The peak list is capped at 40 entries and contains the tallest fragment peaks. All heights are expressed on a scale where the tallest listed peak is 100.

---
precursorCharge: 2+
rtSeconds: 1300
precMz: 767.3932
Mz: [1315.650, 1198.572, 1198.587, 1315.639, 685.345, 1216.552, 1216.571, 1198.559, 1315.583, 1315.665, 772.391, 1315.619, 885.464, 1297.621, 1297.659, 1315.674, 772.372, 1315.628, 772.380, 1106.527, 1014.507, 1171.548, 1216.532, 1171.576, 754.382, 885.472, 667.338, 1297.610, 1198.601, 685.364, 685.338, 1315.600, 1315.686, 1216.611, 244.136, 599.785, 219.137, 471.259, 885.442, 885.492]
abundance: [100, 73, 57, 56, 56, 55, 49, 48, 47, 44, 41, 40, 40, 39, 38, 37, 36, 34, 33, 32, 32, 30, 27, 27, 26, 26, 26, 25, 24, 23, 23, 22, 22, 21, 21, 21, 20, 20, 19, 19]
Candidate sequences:
1. KDGVADVSIEDSVIS (confidence 0.90)
Modified residues: none; Molecular formula: C64H108N16O27; Calculated monoisotopic mass: 1532.7570 Da; Intensity explained: 33%; Bonds covered: 7 of 14; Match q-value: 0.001; Protein's organism: Homo sapiens; Order taken from the database: K1-A5, D6-V7, D11-S12, I14-S15
Fragment assignments:
- 1315.64: b13
- 685.35: b7
- 1216.57: b12
- 1198.56: b12-H2O
- 885.46: b9
- 1297.62: b13-H2O
- 772.38: b8
- 1014.51: b10
- 754.38: b8-H2O
- 667.34: b7-H2O
- 599.79: b12-H2O 2+
- 219.14: y2
- 471.26: b5

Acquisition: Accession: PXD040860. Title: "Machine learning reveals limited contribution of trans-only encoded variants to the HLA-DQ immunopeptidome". Species of origin: Homo sapiens. The sample: run type: fraction series; strain: IHW09052; material: HLA-homozygous B lymphoblastoid cells; medium: RPMI with 15% fetal bovine serum and sodium pyruvate; extract: HLA-DQ-bound peptides (SPVL3 antibody affinity eluate); fraction: RP-HPLC fraction 21. Take into account that no protease digestion was applied to these peptides. The instrument was TripleTOF 5600.